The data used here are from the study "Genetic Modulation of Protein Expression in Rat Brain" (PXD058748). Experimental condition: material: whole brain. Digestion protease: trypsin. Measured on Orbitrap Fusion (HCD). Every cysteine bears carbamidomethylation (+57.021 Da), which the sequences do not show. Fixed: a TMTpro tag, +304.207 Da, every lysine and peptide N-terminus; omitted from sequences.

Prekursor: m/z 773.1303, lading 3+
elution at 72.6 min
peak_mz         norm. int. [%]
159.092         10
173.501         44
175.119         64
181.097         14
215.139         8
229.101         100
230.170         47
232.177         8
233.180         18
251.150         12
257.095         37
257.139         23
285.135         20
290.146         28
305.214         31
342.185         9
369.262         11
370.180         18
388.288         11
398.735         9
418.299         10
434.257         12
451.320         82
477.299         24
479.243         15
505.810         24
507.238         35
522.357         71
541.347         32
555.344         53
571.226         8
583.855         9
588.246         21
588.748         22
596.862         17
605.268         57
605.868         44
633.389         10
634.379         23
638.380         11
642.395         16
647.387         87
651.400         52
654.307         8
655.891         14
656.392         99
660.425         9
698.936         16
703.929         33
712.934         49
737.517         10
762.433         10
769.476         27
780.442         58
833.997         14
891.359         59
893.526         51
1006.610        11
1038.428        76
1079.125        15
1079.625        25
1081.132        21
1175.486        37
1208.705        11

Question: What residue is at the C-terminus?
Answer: Lysine, K.

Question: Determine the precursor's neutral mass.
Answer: From (m/z − 1.00728) × 3 we get 2316.369 Da.

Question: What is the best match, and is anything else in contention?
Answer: KSEGVTTILEEAK
Confidence: 99%

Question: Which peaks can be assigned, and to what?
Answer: y1 (451.32), y2 (522.36), y3 (651.40), y4 (780.44), y5 (893.53), y6 (1006.61), y8 (1208.71), b1 (737.52), b1++ (369.26), b3++ (477.30), b4++ (505.81), b5++ (555.34), b6++ (605.87), b7++ (656.39), b8++ (712.93), b9++ (769.48), b10++ (834.00), y3-H2O (633.39), y3-NH3 (634.38), y4-H2O (762.43), b6-H2O++ (596.86), b7-H2O++ (647.39), b8-H2O++ (703.93), internal TI (215.14), whole tag (305.21)